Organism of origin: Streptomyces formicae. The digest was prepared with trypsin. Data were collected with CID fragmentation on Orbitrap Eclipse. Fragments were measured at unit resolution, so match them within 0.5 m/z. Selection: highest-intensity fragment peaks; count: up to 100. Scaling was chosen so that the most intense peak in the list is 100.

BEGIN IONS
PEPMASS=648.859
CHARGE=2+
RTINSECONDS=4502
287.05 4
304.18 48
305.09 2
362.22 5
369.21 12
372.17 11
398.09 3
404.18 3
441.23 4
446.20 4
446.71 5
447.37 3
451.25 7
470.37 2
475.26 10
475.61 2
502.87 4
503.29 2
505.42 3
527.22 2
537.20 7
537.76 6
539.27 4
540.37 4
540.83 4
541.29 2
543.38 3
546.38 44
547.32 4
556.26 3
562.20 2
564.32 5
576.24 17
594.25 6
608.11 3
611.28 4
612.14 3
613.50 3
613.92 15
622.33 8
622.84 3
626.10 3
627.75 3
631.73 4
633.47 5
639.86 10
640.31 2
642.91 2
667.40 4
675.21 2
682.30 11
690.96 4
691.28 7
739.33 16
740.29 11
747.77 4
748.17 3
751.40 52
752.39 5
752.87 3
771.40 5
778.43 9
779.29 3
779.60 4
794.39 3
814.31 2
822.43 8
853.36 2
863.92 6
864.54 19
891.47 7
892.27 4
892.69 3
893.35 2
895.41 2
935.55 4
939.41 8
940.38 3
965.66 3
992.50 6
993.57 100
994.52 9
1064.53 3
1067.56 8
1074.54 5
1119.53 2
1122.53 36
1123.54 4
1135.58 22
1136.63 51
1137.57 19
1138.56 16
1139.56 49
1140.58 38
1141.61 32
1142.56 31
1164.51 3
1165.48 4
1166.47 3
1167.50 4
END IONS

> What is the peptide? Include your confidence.
[+304.2071]-GLFEIEER
Confidence in the match: 0.99

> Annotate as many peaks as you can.
304.18	y2
362.22	b1
475.26	b2
546.38	y4
547.32	y4 M+1
622.33	b3
639.86	precursor-H2O 2+
751.40	b4
752.39	b4 M+1
822.43	y6
864.54	b5
935.55	y7
993.57	b6
994.52	b6 M+1
1122.53	b7
1123.54	b7 M+1